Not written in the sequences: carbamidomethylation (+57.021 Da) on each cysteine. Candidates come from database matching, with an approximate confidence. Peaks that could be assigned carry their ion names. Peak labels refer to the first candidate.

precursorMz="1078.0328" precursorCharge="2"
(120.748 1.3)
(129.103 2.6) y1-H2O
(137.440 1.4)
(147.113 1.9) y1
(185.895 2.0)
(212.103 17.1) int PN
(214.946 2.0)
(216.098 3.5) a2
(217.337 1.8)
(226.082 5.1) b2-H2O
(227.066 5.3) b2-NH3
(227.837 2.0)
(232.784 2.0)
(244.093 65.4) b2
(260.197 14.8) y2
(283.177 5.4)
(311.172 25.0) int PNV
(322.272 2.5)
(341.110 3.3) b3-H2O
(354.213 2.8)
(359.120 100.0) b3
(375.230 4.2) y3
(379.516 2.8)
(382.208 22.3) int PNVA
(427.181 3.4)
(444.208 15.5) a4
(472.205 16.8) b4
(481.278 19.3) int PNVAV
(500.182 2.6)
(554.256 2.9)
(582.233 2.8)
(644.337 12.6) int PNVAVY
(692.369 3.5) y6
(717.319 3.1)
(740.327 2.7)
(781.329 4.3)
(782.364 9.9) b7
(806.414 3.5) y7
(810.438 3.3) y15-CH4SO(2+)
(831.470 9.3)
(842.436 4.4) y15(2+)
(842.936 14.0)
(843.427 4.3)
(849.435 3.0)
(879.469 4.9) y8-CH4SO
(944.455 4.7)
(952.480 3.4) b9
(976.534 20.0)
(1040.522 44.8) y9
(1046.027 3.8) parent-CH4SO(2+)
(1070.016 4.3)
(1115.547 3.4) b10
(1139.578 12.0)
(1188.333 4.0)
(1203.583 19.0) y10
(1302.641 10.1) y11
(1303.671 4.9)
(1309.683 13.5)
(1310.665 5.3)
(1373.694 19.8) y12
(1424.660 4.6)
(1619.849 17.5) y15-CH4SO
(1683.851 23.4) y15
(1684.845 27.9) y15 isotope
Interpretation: NEDIPNVAVYPHNGM[Oxidation]IDLK
Match confidence: high
Molecular formula: C94H147N25O31S | Theoretical neutral mass: 2154.0416 Da | Cleavages seen: 12 of 18 | Organism: Homo sapiens | Precursor neutral mass: 2154.051 Da

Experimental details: Sample source (organism): Homo sapiens. Digestion protease: trypsin. Which fragmentation method? HCD.